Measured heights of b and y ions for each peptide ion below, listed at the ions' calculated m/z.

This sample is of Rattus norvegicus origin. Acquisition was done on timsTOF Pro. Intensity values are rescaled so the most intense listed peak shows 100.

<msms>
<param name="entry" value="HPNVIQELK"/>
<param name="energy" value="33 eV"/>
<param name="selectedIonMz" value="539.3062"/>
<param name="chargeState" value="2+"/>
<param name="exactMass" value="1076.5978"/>
<peakList>
<peak mz="389.239" intensity="84" annotation="y(3)"/>
<peak mz="561.314" intensity="57" annotation="b(5)"/>
<peak mz="630.382" intensity="100" annotation="y(5)"/>
<peak mz="689.373" intensity="51" annotation="b(6)"/>
<peak mz="729.451" intensity="21" annotation="y(6)"/>
<peak mz="818.416" intensity="70" annotation="b(7)"/>
<peak mz="843.493" intensity="57" annotation="y(7)"/>
<peak mz="931.500" intensity="65" annotation="b(8)"/>
<peak mz="940.546" intensity="47" annotation="y(8)"/>
</peakList>
</msms>

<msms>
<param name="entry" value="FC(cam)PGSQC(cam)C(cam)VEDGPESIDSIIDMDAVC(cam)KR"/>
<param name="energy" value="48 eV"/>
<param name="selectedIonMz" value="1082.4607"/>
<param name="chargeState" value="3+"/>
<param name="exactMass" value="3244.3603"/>
<peakList>
<peak mz="308.106" intensity="78" annotation="b(2)"/>
<peak mz="463.245" intensity="68" annotation="y(3)"/>
<peak mz="549.213" intensity="44" annotation="b(5)"/>
<peak mz="633.350" intensity="83" annotation="y(5)"/>
<peak mz="654.326" intensity="74" annotation="y(11)^2"/>
<peak mz="711.839" intensity="76" annotation="y(12)^2"/>
<peak mz="748.377" intensity="37" annotation="y(6)"/>
<peak mz="768.381" intensity="46" annotation="y(13)^2"/>
<peak mz="953.456" intensity="71" annotation="y(17)^2"/>
<peak mz="994.444" intensity="61" annotation="y(8)"/>
<peak mz="1010.969" intensity="62" annotation="y(18)^2"/>
<peak mz="1075.491" intensity="52" annotation="y(19)^2"/>
<peak mz="1107.529" intensity="46" annotation="y(9)"/>
<peak mz="1285.056" intensity="64" annotation="y(22)^2"/>
<peak mz="1392.601" intensity="100" annotation="y(24)^2"/>
<peak mz="1421.112" intensity="52" annotation="y(25)^2"/>
<peak mz="1469.638" intensity="21" annotation="y(26)^2"/>
</peakList>
</msms>

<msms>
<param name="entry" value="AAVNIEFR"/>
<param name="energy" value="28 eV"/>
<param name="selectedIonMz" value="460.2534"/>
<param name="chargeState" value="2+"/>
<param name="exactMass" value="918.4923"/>
<peakList>
<peak mz="564.314" intensity="20" annotation="y(4)"/>
<peak mz="678.357" intensity="100" annotation="y(5)"/>
<peak mz="745.388" intensity="45" annotation="b(7)"/>
<peak mz="777.425" intensity="27" annotation="y(6)"/>
<peak mz="848.462" intensity="30" annotation="y(7)"/>
</peakList>
</msms>

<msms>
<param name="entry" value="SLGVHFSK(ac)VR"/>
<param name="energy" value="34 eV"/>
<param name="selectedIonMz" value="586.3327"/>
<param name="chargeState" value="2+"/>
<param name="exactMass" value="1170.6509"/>
<peakList>
<peak mz="201.123" intensity="4" annotation="b(2)"/>
<peak mz="258.145" intensity="47" annotation="b(3)"/>
<peak mz="274.187" intensity="52" annotation="y(2)"/>
<peak mz="357.213" intensity="34" annotation="b(4)"/>
<peak mz="444.293" intensity="26" annotation="y(3)"/>
<peak mz="494.272" intensity="46" annotation="b(5)"/>
<peak mz="531.325" intensity="70" annotation="y(4)"/>
<peak mz="641.341" intensity="37" annotation="b(6)"/>
<peak mz="678.393" intensity="100" annotation="y(5)"/>
<peak mz="728.373" intensity="20" annotation="b(7)"/>
<peak mz="815.452" intensity="62" annotation="y(6)"/>
<peak mz="898.478" intensity="32" annotation="b(8)"/>
<peak mz="914.521" intensity="36" annotation="y(7)"/>
<peak mz="971.542" intensity="46" annotation="y(8)"/>
<peak mz="997.547" intensity="40" annotation="b(9)"/>
</peakList>
</msms>

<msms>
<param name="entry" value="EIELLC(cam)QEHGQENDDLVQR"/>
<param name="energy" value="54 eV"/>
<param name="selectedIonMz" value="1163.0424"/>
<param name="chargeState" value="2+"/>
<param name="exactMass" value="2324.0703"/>
<peakList>
<peak mz="372.177" intensity="27" annotation="b(3)"/>
<peak mz="515.330" intensity="53" annotation="y(4)"/>
<peak mz="630.357" intensity="77" annotation="y(5)"/>
<peak mz="758.375" intensity="15" annotation="b(6)"/>
<peak mz="859.427" intensity="56" annotation="y(7)"/>
<peak mz="1116.528" intensity="60" annotation="y(9)"/>
<peak mz="1152.535" intensity="33" annotation="b(9)"/>
<peak mz="1173.549" intensity="100" annotation="y(10)"/>
<peak mz="1466.658" intensity="26" annotation="b(12)"/>
</peakList>
</msms>

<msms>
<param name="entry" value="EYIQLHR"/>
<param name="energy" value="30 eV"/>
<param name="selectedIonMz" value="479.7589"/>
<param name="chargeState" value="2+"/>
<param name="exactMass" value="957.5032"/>
<peakList>
<peak mz="293.113" intensity="14" annotation="b(2)"/>
<peak mz="312.178" intensity="17" annotation="y(2)"/>
<peak mz="425.262" intensity="18" annotation="y(3)"/>
<peak mz="534.256" intensity="13" annotation="b(4)"/>
<peak mz="553.320" intensity="39" annotation="y(4)"/>
<peak mz="666.405" intensity="100" annotation="y(5)"/>
<peak mz="784.399" intensity="9" annotation="b(6)"/>
<peak mz="829.468" intensity="2" annotation="y(6)"/>
</peakList>
</msms>

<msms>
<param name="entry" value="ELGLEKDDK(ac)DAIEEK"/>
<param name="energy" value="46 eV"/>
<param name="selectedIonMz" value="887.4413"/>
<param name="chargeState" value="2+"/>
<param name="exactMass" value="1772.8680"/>
<peakList>
<peak mz="243.134" intensity="68" annotation="b(2)"/>
<peak mz="276.155" intensity="78" annotation="y(2)"/>
<peak mz="300.155" intensity="54" annotation="b(3)"/>
<peak mz="405.198" intensity="100" annotation="y(3)"/>
<peak mz="413.239" intensity="50" annotation="b(4)"/>
<peak mz="518.282" intensity="56" annotation="y(4)"/>
<peak mz="542.282" intensity="39" annotation="b(5)"/>
<peak mz="589.319" intensity="48" annotation="y(5)"/>
<peak mz="670.377" intensity="25" annotation="b(6)"/>
<peak mz="704.346" intensity="43" annotation="y(6)"/>
<peak mz="785.404" intensity="46" annotation="b(7)"/>
<peak mz="874.452" intensity="39" annotation="y(7)"/>
<peak mz="900.431" intensity="53" annotation="b(8)"/>
<peak mz="989.479" intensity="12" annotation="y(8)"/>
<peak mz="1070.536" intensity="46" annotation="b(9)"/>
<peak mz="1104.505" intensity="37" annotation="y(9)"/>
<peak mz="1185.563" intensity="44" annotation="b(10)"/>
<peak mz="1232.600" intensity="53" annotation="y(10)"/>
<peak mz="1256.600" intensity="22" annotation="b(11)"/>
<peak mz="1361.643" intensity="18" annotation="y(11)"/>
<peak mz="1369.685" intensity="98" annotation="b(12)"/>
<peak mz="1498.727" intensity="8" annotation="b(13)"/>
</peakList>
</msms>

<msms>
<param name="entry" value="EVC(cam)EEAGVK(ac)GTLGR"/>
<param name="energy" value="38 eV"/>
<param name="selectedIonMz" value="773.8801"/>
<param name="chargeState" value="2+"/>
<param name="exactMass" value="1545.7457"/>
<peakList>
<peak mz="229.118" intensity="30" annotation="b(2)"/>
<peak mz="345.224" intensity="33" annotation="y(3)"/>
<peak mz="389.149" intensity="11" annotation="b(3)"/>
<peak mz="446.272" intensity="39" annotation="y(4)"/>
<peak mz="503.294" intensity="57" annotation="y(5)"/>
<peak mz="518.192" intensity="62" annotation="b(4)"/>
<peak mz="647.234" intensity="70" annotation="b(5)"/>
<peak mz="673.399" intensity="100" annotation="y(6)"/>
<peak mz="718.271" intensity="27" annotation="b(6)"/>
<peak mz="772.468" intensity="34" annotation="y(7)"/>
<peak mz="775.293" intensity="47" annotation="b(7)"/>
<peak mz="829.489" intensity="74" annotation="y(8)"/>
<peak mz="874.361" intensity="36" annotation="b(8)"/>
<peak mz="900.526" intensity="97" annotation="y(9)"/>
<peak mz="1029.569" intensity="27" annotation="y(10)"/>
<peak mz="1044.467" intensity="29" annotation="b(9)"/>
<peak mz="1158.611" intensity="26" annotation="y(11)"/>
<peak mz="1318.642" intensity="20" annotation="y(12)"/>
<peak mz="1372.641" intensity="21" annotation="b(13)"/>
</peakList>
</msms>

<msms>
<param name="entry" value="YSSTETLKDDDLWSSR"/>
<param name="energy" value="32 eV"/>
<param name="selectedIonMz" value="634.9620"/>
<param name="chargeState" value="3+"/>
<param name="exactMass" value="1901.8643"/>
<peakList>
<peak mz="349.183" intensity="61" annotation="y(3)"/>
<peak mz="535.262" intensity="63" annotation="y(4)"/>
<peak mz="561.265" intensity="69" annotation="y(9)^2"/>
<peak mz="648.346" intensity="46" annotation="y(5)"/>
<peak mz="668.331" intensity="45" annotation="y(11)^2"/>
<peak mz="763.373" intensity="40" annotation="y(6)"/>
<peak mz="783.376" intensity="56" annotation="y(13)^2"/>
<peak mz="826.892" intensity="100" annotation="y(14)^2"/>
<peak mz="870.408" intensity="74" annotation="y(15)^2"/>
<peak mz="993.427" intensity="62" annotation="y(8)"/>
<peak mz="1121.522" intensity="17" annotation="y(9)"/>
<peak mz="1234.606" intensity="52" annotation="y(10)"/>
<peak mz="1255.532" intensity="9" annotation="b(11)"/>
</peakList>
</msms>